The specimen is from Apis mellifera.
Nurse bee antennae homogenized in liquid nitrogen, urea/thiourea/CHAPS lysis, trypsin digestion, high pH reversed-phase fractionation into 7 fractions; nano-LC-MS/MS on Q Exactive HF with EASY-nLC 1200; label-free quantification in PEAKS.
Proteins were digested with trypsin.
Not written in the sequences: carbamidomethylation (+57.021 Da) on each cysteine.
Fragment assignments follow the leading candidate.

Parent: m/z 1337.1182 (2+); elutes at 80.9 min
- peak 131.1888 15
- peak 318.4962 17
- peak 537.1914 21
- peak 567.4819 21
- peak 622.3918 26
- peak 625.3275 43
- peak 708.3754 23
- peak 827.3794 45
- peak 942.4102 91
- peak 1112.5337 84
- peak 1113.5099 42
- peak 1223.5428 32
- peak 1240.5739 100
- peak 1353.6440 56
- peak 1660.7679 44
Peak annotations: y5 625.3275, y7 827.3794, y8 942.4102, y10 1112.5337, y11-NH3 1223.5428, y11 1240.5739, y12 1353.6440, y14 1660.7679
Putative peptide: IVSPSGIEDDCFIQGIDSDTYSVR, probability 90%
Mods: only the fixed ones | Formula: C114H177N29O43S | Calculated mass: 2672.2276 Da | Share of listed intensity explained: 75% | Backbone bonds with an ion: 7 of 23 | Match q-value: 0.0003 | Organism: Apis mellifera | Precursor neutral mass: 2672.222 Da